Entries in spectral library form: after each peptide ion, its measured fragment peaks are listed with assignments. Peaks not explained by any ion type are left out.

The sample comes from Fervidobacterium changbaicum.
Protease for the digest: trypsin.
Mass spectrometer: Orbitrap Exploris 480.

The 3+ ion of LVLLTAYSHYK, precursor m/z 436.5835
129.103 11 y1-18
136.076 22 Y immonium
147.077 6 y2-17^2
147.113 8 y1
185.165 100 a2
187.144 9 LT-28 internal
199.180 82 LL-28 internal
213.159 41 b2
215.139 7 LT internal
225.098 6 SH internal
227.175 36 LL internal
310.176 10 y2
388.159 10 YSH internal
447.234 15 y3
534.266 16 y4
697.328 24 y5
768.365 24 y6
869.413 52 y7
982.498 15 y8
Posterior probability: 99%

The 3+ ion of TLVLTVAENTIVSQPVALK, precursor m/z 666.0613
129.103 12 y1-18
147.113 11 y1
185.165 11 LV-28 internal
187.143 89 a2
197.129 10 b2-18
201.086 11 AE internal
213.160 14 LV internal
215.139 100 b2
216.099 13 NT internal
296.197 14 b3-18
314.208 39 b3
331.234 19 y3
527.352 51 y5
528.346 17 b5
609.388 11 b6-18
742.448 50 y7
841.510 88 y8
954.588 11 y9
Posterior probability: 99%

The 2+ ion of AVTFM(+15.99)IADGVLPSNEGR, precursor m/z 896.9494
120.081 8 F immonium
143.118 8 a2
171.112 13 b2
175.119 9 y1
232.140 11 y2
233.131 5 M(+15.99)I-28 internal
254.149 13 b3-18
261.126 5 M(+15.99)I internal
272.160 13 b3
295.110 9 FM(+15.99) internal
332.163 6 M(+15.99)IA internal
396.158 15 TFM(+15.99) internal
401.217 7 b4-18
408.195 5 FM(+15.99)I internal
419.227 5 b4
548.256 5 b5-18
566.259 11 b5
659.310 100 y6
679.344 6 b6
755.368 4 y7-17
772.394 47 y7
871.462 8 y8
928.483 61 y9
1043.509 42 y10
1114.547 67 y11
1227.631 37 y12
1310.667 11 y13-64
Posterior probability: 99%

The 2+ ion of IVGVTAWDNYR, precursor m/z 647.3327
136.075 25 Y immonium
175.118 16 y1
185.165 79 a2
213.159 43 b2
258.145 14 GVT internal
270.182 36 b3
452.225 36 y3
753.330 23 y5
824.372 26 y6
925.413 73 y7
1081.508 100 y9
1180.596 16 y10
Posterior probability: 99%